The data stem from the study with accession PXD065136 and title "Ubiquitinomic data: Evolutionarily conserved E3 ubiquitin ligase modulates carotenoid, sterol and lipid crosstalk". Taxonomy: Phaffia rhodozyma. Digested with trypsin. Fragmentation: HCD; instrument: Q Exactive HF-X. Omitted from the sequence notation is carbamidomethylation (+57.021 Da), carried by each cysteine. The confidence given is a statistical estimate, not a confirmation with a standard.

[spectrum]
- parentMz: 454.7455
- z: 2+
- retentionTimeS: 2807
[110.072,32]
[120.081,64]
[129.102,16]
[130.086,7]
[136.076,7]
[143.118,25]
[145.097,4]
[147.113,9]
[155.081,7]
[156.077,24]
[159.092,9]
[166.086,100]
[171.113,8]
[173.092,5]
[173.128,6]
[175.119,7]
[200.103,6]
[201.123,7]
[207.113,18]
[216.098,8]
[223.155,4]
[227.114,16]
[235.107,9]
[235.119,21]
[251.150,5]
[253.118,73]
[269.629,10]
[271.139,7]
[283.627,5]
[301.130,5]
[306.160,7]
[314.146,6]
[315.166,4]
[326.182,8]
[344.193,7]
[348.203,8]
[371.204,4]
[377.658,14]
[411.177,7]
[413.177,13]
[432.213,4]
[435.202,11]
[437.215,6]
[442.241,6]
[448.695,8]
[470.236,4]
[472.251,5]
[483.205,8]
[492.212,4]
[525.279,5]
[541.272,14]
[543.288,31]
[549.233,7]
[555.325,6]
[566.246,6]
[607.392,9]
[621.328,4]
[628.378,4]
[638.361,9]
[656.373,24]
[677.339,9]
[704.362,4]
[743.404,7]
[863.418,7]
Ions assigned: y(1) +F (166.086); y(2) +S (253.118); b(2) +TK[+114.0429] (344.193); b(4) +GA (472.251); b(5) +A (543.288); b(6) +I (656.373); b(7) +S (743.404); y(2)-H2O (235.107); b(2)-H2O (326.182); b(5)-H2O (525.279); b(6)-H2O (638.361); a(6) (628.378); int IS-CO (173.128); int GAA (200.103); int IS (201.123); int K[+114.0429]GA (371.204); int K[+114.0429]GAA (442.241); F immonium (120.081)
Top hit: TK[+114.0429]GAAISF
Assignment confidence: 0.99
Bonds covered: 5 of 7 | Order not shown by the fragments: T1-K2, G3-A4